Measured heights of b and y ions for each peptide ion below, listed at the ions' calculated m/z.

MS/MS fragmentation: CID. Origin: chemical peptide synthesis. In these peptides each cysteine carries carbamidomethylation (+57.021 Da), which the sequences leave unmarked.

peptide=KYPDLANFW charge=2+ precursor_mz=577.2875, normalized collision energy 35
205.097	353	y1
292.166	196	b2
344.687	7	b6^2
352.166	320	y2
389.218	20	b3
401.708	25	b7^2
466.208	217	y3
475.243	344	b8^2
504.245	87	b4
537.246	206	y4
617.329	262	b5
650.330	53	y5
688.366	296	b6
765.357	36	y6
802.409	377	b7
862.409	398	y7
949.478	999	b8
1025.473	5	y8

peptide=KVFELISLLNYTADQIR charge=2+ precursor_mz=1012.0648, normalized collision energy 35
288.203	6	y2
375.239	10	b3
416.262	127	y3
504.282	28	b4
522.329	3	b9^2
531.289	81	y4
547.285	1	y9^2
579.350	2	b10^2
602.326	139	y5
617.366	94	b5
647.344	1	y11^2
703.373	309	y6
711.406	2	b12^2
730.450	288	b6
760.428	4	y13^2
804.438	5	b14^2
817.482	130	b7
866.437	283	y7
868.467	11	b15^2
898.483	9	y15^2
930.566	364	b8
948.017	8	y16^2
980.480	742	y8
1043.650	305	b9
1093.564	819	y9
1157.693	110	b10
1206.648	326	y10
1293.680	999	y11
1320.756	140	b11
1406.764	380	y12
1421.804	81	b12
1492.841	60	b13
1519.848	142	y13
1607.868	86	b14
1648.891	54	y14
1735.927	22	b15
1795.959	63	y15
1849.011	60	b16
1895.027	13	y16

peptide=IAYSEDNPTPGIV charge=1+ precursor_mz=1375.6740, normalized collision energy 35
385.245	13	y4
435.224	4	b4
486.292	10	y5
564.266	17	b5
583.345	189	y6
679.293	35	b6
697.388	77	y7
793.336	128	b7
812.415	17	y8
890.389	35	b8
941.457	16	y9
991.437	611	b9
1028.490	81	y10
1088.490	24	b10
1145.511	126	b11
1191.553	107	y11
1258.595	999	b12
1262.590	8	y12

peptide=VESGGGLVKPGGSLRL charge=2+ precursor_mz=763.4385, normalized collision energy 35
229.118	6	b2
288.203	6	y2
316.150	5	b3
373.172	5	b4
401.287	7	y3
414.235	10	b9^2
414.259	10	y8^2
430.193	3	b5
462.761	1	b10^2
463.793	4	y9^2
487.215	9	b6
488.319	9	y4
491.272	1	b11^2
545.341	13	y5
548.846	7	y11^2
563.299	2	b13^2
600.299	79	b7
602.362	36	y6
605.867	60	y13^2
699.367	999	b8
699.415	999	y7
827.462	409	b9
827.510	409	y8
924.515	11	b10
926.578	223	y9
981.536	3	b11
1038.558	3	b12
1039.662	34	y10
1096.684	23	y11
1125.590	4	b13
1153.705	16	y12
1210.727	17	y13
1238.674	5	b14
1297.759	43	y14
1394.775	1	b15
1426.801	1	y15

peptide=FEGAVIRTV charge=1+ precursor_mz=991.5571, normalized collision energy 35
277.118	1	b2
334.140	20	b3
375.235	20	y3
405.177	29	b4
488.319	23	y4
504.245	42	b5
587.388	22	y5
617.329	36	b6
658.425	18	y6
715.446	999	y7
773.430	226	b7
844.489	11	y8
874.478	99	b8

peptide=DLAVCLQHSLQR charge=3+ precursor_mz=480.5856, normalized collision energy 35
152.092	1	y2^2
175.119	1	y1
229.118	175	b2
300.155	86	b3
303.178	6	y2
320.680	27	y5^2
384.709	17	y6^2
399.224	54	b4
416.262	3	y3
441.251	22	y7^2
469.232	25	b8^2
503.294	3	y4
512.748	4	b9^2
521.267	224	y8^2
559.254	4	b5
569.290	5	b10^2
570.801	488	y9^2
606.319	999	y10^2
633.319	3	b11^2
640.353	1	y5
672.339	5	b6
768.411	1	y6
800.397	4	b7

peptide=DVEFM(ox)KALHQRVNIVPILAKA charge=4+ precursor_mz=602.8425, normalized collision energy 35
215.103	61	b2
218.150	38	y2
258.181	2	y5^2
289.187	33	y3
306.708	176	y6^2
344.145	31	b3
356.242	10	y7^2
383.676	6	b6^2
398.596	3	y11^3
402.271	67	y4
405.866	10	b10^3
419.194	6	b7^2
441.282	3	y12^3
457.899	7	b11^3
475.736	5	b8^2
486.968	63	y13^3
490.922	18	b12^3
491.214	18	b4
515.355	41	y5
519.340	29	y10^2
524.663	47	y14^3
528.937	147	b13^3
544.266	23	b9^2
548.342	40	y15^3
566.631	300	b14^3
591.040	82	y16^3
597.390	1	y11^2
608.295	6	b10^2
612.408	687	y6
632.005	173	b16^3
638.249	17	b5
640.052	76	y17^3
661.419	69	y12^2
689.075	415	y18^3
707.394	214	b18^3
711.476	103	y7
729.949	140	y13^2
731.073	209	b19^3
732.089	426	y19^3
735.880	17	b12^2
765.112	17	y20^3
766.344	25	b6
773.772	27	b20^3
786.491	33	y14^2
792.901	312	b13^2
822.009	24	y15^2
824.560	15	y8
837.381	25	b7
849.443	999	b14^2
886.057	18	y16^2
898.977	628	b15^2
938.603	7	y9
947.504	10	b16^2
950.465	22	b8
959.575	2	y17^2
1004.046	445	b17^2
1037.672	2	y10
1060.588	119	b18^2
1087.524	2	b9
1096.106	2	b19^2
1097.630	2	y19^2
1215.583	1	b10

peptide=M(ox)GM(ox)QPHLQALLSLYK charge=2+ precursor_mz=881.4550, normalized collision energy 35
310.176	160	y2
352.100	98	b3
404.252	6	y7^2
414.181	10	b7^2
423.260	88	y3
468.282	25	y8^2
478.210	14	b8^2
480.158	121	b4
510.292	321	y4
513.728	89	b9^2
570.270	136	b10^2
577.211	26	b5
593.353	51	y10^2
623.376	203	y5
626.812	58	b11^2
641.880	46	y11^2
670.328	123	b12^2
714.270	98	b6
726.871	51	b13^2
736.460	183	y6
779.427	179	y13^2
807.497	322	y7
807.937	322	y14^2
808.402	378	b14^2
827.354	341	b7
935.556	292	y8
955.412	117	b8
1026.450	111	b9
1048.640	226	y9
1139.534	147	b10
1185.699	132	y10
1252.618	252	b11
1282.752	999	y11
1339.650	59	b12
1410.810	104	y12
1452.734	98	b13
1557.846	3	y13
1614.867	3	y14
1615.797	49	b14